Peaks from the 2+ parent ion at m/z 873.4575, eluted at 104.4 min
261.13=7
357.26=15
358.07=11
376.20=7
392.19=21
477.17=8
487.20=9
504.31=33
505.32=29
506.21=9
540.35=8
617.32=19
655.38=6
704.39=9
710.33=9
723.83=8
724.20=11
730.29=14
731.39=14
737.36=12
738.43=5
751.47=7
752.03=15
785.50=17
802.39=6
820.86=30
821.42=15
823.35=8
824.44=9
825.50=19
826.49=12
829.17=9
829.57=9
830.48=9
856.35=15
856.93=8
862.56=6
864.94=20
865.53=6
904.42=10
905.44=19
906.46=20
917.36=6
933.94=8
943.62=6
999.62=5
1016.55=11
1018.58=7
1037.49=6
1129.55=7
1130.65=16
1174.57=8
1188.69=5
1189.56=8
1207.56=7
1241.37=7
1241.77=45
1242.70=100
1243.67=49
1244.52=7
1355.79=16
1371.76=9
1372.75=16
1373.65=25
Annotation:
1242.70	b11
1243.67	b11 13C
1241.77	y11
504.31	y4
505.32	b4
392.19	b3
617.32	y5
730.29	y6
1016.55	b9
506.21	b4 13C
487.20	y4-17 or b4-18
829.57	y7
477.17	a4
376.20	y3
1129.55	b10
261.13	y2
751.47	y13^2
917.36	b8
Peptide candidates:
#1 LMM[Oxidation]LPSDIVLIQDNK (prob. 90%)
#2 LM[Oxidation]MLPSDIVLIQDNK (prob. 5%)
The doubt is over which residue is modified.
Elemental formula: C76H132N18O24S2; Theoretical neutral mass: 1744.9103 Da; From protein: Cytochrome c peroxidase, mitochondrial (AB1Y20_011687, A0AB34IJ87); Position in protein: 263-277; Stretches of unproven order: L1-M2, P5-I8, N14-K15

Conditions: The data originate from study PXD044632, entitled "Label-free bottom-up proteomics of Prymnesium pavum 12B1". This one is from Prymnesium parvum. Sample conditions: strain: 12B1; material: lyophilized cell pellet; extract: tryptic peptides (urea/SDS lysate). The digesting enzyme was trypsin. Instrument: Orbitrap Fusion (fragmentation by CID). Low-resolution MS/MS; allow 0.5 m/z on fragment masses.